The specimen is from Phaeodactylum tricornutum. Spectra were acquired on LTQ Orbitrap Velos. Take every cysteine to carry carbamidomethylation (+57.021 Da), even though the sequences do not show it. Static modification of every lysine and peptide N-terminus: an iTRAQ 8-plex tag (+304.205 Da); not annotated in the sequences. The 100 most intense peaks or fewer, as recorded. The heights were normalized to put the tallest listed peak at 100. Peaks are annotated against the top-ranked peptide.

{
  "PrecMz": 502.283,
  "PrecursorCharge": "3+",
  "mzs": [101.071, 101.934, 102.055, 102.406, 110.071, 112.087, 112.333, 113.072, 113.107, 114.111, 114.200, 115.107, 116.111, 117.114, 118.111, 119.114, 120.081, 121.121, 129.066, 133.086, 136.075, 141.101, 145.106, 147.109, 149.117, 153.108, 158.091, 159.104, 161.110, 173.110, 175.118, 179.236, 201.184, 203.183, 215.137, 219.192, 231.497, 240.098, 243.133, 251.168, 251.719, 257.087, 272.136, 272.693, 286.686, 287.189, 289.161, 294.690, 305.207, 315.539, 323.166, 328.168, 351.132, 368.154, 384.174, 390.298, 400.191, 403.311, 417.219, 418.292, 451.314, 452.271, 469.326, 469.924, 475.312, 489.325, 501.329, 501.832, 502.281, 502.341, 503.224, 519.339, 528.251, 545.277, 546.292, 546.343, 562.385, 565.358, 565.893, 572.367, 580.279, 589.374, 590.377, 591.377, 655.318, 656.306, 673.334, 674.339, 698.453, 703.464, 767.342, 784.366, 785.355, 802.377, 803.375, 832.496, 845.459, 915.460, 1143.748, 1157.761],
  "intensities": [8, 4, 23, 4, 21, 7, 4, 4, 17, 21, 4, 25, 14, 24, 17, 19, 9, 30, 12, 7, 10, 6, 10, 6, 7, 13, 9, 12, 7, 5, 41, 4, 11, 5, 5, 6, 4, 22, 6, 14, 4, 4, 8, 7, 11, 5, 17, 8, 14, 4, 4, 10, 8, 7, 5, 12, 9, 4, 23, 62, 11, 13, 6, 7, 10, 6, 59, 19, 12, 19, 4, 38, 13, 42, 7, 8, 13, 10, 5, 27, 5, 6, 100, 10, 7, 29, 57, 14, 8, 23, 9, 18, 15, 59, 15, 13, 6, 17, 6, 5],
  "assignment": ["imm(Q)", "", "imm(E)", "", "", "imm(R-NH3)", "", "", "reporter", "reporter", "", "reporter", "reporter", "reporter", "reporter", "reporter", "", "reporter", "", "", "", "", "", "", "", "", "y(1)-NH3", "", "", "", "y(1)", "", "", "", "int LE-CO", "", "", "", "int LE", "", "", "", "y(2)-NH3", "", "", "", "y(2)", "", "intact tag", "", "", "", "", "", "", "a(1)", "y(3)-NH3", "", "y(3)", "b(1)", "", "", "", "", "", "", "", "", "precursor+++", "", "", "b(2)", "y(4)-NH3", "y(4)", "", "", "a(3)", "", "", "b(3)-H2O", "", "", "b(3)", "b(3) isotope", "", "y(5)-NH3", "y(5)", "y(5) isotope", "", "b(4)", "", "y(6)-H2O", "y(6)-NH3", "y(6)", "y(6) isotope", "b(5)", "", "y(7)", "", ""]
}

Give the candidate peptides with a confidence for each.
LTALEQQQNR
Reliability: 0.99
Could also be: none

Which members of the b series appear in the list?
b1, b2, b3, b4 and b5.

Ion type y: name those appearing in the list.
y1, y2, y3, y4, y5, y6 and y7.

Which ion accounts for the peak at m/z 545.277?
At m/z 545.277 the ion is y(4), which denotes the last 4 residues (QQNR), charge 1+.